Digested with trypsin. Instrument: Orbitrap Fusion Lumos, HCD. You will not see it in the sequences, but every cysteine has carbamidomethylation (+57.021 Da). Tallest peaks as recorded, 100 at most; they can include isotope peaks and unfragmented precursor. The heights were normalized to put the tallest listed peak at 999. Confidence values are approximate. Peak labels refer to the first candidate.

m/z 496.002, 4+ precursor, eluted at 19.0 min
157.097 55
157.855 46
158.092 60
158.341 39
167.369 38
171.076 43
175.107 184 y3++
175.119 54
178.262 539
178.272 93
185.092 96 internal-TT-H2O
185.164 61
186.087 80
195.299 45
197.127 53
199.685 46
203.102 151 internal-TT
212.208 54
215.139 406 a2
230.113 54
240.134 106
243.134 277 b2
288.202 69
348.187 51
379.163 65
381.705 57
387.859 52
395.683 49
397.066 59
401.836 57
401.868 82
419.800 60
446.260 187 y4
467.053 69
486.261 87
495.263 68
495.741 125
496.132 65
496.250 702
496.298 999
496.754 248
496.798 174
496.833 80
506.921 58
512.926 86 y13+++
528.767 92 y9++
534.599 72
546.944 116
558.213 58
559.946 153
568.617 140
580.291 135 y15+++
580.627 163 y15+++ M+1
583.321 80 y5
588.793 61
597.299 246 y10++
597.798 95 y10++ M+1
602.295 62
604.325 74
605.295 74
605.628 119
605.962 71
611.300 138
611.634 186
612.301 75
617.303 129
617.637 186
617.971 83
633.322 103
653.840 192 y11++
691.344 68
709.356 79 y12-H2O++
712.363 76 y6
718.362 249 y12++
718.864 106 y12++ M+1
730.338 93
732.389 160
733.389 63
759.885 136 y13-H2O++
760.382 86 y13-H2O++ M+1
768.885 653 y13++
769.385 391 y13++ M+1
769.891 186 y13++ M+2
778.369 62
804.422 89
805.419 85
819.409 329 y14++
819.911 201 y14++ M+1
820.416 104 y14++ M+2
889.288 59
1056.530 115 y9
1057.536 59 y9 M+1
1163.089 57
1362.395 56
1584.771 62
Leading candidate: IETTTEIHSEKEHPTTK, high
Elemental formula: C84H137N23O32 | Monoisotopic mass: 1979.9800 Da | Backbone bonds with an ion: 11 of 16 | Source protein: Ankyrin 2 (ANK2, A0A2I3MZ30)